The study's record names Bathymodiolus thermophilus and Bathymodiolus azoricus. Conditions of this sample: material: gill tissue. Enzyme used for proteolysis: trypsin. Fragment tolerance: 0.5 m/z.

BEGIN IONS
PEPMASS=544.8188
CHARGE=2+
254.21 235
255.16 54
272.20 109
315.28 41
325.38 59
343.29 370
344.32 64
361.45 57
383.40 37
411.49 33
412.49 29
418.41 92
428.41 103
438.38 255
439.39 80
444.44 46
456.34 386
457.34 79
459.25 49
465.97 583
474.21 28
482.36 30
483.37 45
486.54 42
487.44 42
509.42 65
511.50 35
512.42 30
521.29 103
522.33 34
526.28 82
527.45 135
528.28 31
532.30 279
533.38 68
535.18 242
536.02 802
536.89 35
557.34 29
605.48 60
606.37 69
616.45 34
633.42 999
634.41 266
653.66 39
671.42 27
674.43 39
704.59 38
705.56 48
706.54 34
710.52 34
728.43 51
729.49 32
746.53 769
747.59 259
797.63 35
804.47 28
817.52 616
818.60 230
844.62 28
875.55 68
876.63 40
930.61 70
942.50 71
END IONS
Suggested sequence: ASIAITNGTIK
Conf.: confident, 99%
PTMs: none; Elemental formula: C47H85N13O16; Share of listed intensity explained: 76%; Cleavages seen: 7 of 10; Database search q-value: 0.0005; Measured neutral mass: 1087.623 Da
Annotated peaks: 633.42 (y6), 536.02 (precursor-H2O^2), 746.53 (y7), 817.52 (y8), 465.97 (y9^2), 456.34 (b5), 343.29 (b4), 532.30 (y5), 634.41 (y6 isotope), 747.59 (y7 isotope), 438.38 (b5-H2O), 254.21 (b3-H2O), 818.60 (y8 isotope), 272.20 (b3), 418.41 (y4), 439.39 (b5-H2O isotope), 457.34 (b5 isotope), 942.50 (b10), 930.61 (y9), 533.38 (y5 isotope), 315.28 (a4), 616.45 (y6-NH3), 710.52 (b8-H2O), 557.34 (b6), 671.42 (b7)